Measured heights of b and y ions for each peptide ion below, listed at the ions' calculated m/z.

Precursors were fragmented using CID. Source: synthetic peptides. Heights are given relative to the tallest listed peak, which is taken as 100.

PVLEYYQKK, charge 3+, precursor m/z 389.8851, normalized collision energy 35
	486.26   100 = y7++
	365.20   89 = y5++
	535.80   44 = y8++
	439.26   32 = b4+
	197.13   19 = b2+
	602.32   18 = b5+
	566.33   15 = y4+
	729.39   15 = y5+
	403.27   13 = y3+
	310.21   8 = b3+
	283.67   7 = y4++
	147.11   6 = y1+
	275.21   6 = y2+
	858.44   5 = y6+
	429.72   4 = y6++
	511.27   1 = b8++
	765.38   1 = b6+
	893.44   1 = b7+

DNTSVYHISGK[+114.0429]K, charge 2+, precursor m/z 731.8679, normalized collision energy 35
	946.51   100 = y7+
	674.35   95 = y11++
	783.45   69 = y6+
	533.30   59 = y4+
	617.33   41 = y10++
	646.39   41 = y5+
	930.43   32 = b8+
	817.35   23 = b7+
	1045.58   22 = y8+
	566.81   21 = y9++
	1132.61   18 = y9+
	446.27   15 = y3+
	1316.62   13 = b11+
	1017.46   12 = b9+
	680.29   9 = b6+
	331.12   6 = b3+
	230.08   5 = b2+
	389.25   5 = y2+
	658.82   5 = b11++
	473.76   4 = y7++
	1233.66   4 = y10+
	392.23   3 = y6++
	517.23   3 = b5+
	523.29   3 = y8++
	1074.49   3 = b10+
	418.16   2 = b4+
	465.72   1 = b8++

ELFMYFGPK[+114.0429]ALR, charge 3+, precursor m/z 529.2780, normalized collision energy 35
	598.82   100 = y9++
	378.23   76 = y6++
	451.76   66 = y7++
	672.35   39 = y10++
	349.72   33 = y5++
	755.45   23 = y6+
	533.30   19 = y8++
	359.24   9 = y3+
	698.43   5 = y5+
	243.13   3 = b2+
	288.20   3 = y2+
	175.12   2 = y1+
	521.24   2 = b4+
	301.19   1 = y4++
	601.38   1 = y4+
	902.52   1 = y7+

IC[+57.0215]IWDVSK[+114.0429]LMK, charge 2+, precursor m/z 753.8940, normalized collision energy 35
	1120.58   100 = y8+
	720.41   78 = y5+
	1233.67   75 = y9+
	697.35   72 = y10++
	934.50   68 = y7+
	274.12   36 = b2+
	819.48   28 = y6+
	387.21   27 = b3+
	617.34   27 = y9++
	633.38   26 = y4+
	688.31   21 = b5+
	1229.63   21 = b9+
	573.29   20 = b4+
	1360.68   20 = b10+
	391.24   14 = y3+
	787.38   14 = b6+
	1116.55   9 = b8+
	615.32   7 = b9++
	278.15   6 = y2+
	410.24   4 = y6++
	560.79   4 = y8++
	874.41   4 = b7+
	467.75   3 = y7++
	558.78   3 = b8++
	680.84   3 = b10++
	360.71   2 = y5++

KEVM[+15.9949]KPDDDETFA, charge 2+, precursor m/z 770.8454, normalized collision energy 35
	726.32   100 = b12++
	652.79   41 = b11++
	909.35   37 = y8+
	632.34   36 = b5+
	844.42   22 = b7+
	959.45   18 = b8+
	1074.48   16 = b9+
	504.25   13 = b4+
	1203.52   12 = b10+
	602.26   11 = b10++
	1037.44   10 = y9+
	537.74   9 = b9++
	357.21   8 = b3+
	1283.55   8 = y11+
	1304.57   8 = b11+
	1412.59   8 = y12+
	1184.48   6 = y10+
	237.12   3 = y2+
	338.17   3 = y3+
	697.27   3 = y6+
	258.14   2 = b2+
	422.72   2 = b7++
	467.21   2 = y4+
	582.24   2 = y5+
	729.40   2 = b6+

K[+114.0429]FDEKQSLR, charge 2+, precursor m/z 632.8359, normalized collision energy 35
	875.46   100 = y7+
	760.43   83 = y6+
	505.24   49 = b3+
	503.29   45 = y4+
	375.24   36 = y3+
	390.21   26 = b2+
	1022.53   20 = y8+
	1090.55   18 = b8+
	762.38   14 = b5+
	511.77   12 = y8++
	545.78   10 = b8++
	890.44   10 = b6+
	288.20   6 = y2+
	438.23   3 = y7++
	977.47   3 = b7+
	316.20   2 = y5++
	489.24   2 = b7++
	252.15   1 = y4++
	317.65   1 = b4++
	380.72   1 = y6++
	381.69   1 = b5++

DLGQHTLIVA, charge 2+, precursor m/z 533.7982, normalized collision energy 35
	489.27   100 = b9++
	878.47   37 = b8+
	838.48   13 = y8+
	189.12   7 = y2+
	229.12   7 = b2+
	439.74   7 = b8++
	765.39   5 = b7+
	302.21   2 = y3+
	419.74   2 = y8++
	516.34   2 = y5+
	977.54   1 = b9+

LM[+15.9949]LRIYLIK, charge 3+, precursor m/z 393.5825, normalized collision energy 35
	533.33   100 = y8++
	459.81   93 = y7++
	460.28   68 = b7++
	261.13   11 = b2+
	403.27   9 = y6++
	919.54   8 = b7+
	265.66   7 = b4++
	147.11   6 = y1+
	536.34   6 = y4+
	130.60   4 = y2++
	374.21   4 = b3+
	806.46   4 = b6+
	260.20   3 = y2+
	322.20   3 = b5++
	530.31   3 = b4+
	643.40   3 = b5+
	649.43   3 = y5+
	516.82   2 = b8++
	268.68   1 = y4++

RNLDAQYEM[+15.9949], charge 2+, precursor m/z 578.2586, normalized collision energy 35
	990.46   100 = b8+
	698.36   79 = b6+
	861.42   76 = b7+
	458.16   64 = y3+
	495.74   45 = b8++
	295.10   21 = y2+
	499.26   21 = b4+
	166.05   12 = y1+
	657.25   12 = y5+
	384.24   8 = b3+
	431.21   8 = b7++
	772.28   8 = y6+
	586.22   5 = y4+
	271.15   3 = b2+
	885.37   3 = y7+
	349.68   1 = b6++
	999.41   1 = y8+